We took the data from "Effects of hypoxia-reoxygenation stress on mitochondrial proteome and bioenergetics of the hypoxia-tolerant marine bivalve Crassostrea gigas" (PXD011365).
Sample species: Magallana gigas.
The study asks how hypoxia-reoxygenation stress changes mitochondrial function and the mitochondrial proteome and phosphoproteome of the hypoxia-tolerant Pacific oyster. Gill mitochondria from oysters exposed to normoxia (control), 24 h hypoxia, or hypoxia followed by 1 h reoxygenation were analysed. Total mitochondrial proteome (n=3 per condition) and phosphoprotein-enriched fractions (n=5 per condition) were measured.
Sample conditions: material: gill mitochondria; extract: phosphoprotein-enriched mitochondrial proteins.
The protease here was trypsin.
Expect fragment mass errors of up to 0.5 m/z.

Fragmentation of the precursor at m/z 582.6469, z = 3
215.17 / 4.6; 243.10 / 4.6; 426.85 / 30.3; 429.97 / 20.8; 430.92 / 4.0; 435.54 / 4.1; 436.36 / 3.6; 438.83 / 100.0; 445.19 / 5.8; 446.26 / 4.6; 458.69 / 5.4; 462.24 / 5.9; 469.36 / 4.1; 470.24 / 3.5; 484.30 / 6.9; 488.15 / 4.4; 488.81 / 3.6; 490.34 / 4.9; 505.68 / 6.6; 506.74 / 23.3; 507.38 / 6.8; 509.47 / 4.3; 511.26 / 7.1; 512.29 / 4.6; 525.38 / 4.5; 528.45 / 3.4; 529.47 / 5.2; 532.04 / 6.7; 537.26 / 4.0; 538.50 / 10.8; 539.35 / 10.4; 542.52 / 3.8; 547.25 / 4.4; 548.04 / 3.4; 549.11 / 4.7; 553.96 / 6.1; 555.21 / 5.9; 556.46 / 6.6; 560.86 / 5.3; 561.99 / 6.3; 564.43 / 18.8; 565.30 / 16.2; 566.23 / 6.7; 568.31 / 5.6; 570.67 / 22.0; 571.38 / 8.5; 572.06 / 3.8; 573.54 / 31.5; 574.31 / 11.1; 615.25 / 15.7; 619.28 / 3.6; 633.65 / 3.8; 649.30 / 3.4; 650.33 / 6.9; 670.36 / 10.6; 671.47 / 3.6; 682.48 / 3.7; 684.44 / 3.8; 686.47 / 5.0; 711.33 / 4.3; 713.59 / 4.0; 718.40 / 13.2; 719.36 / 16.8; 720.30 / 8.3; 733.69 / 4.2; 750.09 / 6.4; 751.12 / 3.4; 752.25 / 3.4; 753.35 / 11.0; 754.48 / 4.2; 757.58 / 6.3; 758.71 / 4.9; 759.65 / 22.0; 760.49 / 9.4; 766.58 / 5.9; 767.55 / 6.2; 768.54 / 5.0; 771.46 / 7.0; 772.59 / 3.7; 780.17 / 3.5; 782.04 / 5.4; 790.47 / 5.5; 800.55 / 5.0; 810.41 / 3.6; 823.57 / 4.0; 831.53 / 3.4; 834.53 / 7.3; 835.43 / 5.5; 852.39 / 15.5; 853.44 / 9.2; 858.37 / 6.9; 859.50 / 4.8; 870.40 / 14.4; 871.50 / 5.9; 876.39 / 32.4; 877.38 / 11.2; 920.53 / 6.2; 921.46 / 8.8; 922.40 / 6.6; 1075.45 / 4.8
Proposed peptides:
  TINDLLTVPETSSLSR	probable, 90%
Mods: none
Monoisotopic mass: 1744.9207 Da
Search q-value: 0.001
Measured neutral mass: 1744.919 Da
Residues whose order the peaks leave open: T1-I2, N3-L6, P9-E10, T11-S12, S13-R16
Identified fragments:
438.83,y8^2
876.39,y8
426.85,b8-18^2
852.39,b8-18
870.40,b8
877.38,y8+i
753.35,b7-18
538.50,y10^2
670.36,b6
853.44,b8-18+i
771.46,b7
650.33,y6
871.50,b8+i
462.24,y4
215.17,b2
754.48,b7-18+i
772.59,b7+i
671.47,b6+i